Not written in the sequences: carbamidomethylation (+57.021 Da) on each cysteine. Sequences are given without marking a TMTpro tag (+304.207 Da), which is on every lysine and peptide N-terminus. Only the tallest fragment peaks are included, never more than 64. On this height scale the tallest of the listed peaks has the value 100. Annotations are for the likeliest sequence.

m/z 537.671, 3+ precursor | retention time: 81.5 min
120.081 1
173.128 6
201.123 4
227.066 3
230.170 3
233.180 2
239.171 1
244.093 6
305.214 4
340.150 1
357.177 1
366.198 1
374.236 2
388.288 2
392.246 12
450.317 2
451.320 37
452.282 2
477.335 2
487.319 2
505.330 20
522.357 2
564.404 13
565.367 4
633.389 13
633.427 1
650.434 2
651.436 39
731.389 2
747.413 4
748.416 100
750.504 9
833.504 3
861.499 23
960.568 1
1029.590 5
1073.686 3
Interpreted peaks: {"int. SL-CO": 173.128, "int. SL": 201.123, "int. QD": 244.093, "cleaved tag": 305.214, "int. IQD": 357.177, "b1": 392.246, "y1": 451.320, "a2": 477.335, "b2-H2O": 487.319, "b2": 505.330, "y2": 564.404, "b3": 633.389, "y3-H2O": 633.427, "y3": 651.436, "b4-NH3": 731.389, "b4": 748.416, "y4": 750.504, "a5": 833.504, "b5": 861.499, "b6": 960.568, "b7-H2O": 1029.590}
What it could be:
#1 SIQDLVSLK (confidence 99%)
Chemical formula: C60[13C]14H129N13[15N]4O21
Backbone bonds with an ion: 8 of 8
Protein match: SEC63 homolog, protein translocation regulator (Sec63, A0A8I5ZYJ9)
Residues: 408-416
Neutral mass: 1609.991 Da

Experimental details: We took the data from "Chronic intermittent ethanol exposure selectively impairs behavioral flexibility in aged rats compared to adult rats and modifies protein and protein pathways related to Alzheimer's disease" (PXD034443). The sample analysed here came from Rattus norvegicus. Conditions of this sample: material: hippocampus; time: aged (70 weeks old at start); tmt mix: ethanol gavage and water gavage rats; fraction: 13. Protease used: trypsin. The experiment used Q Exactive HF as its mass spectrometer.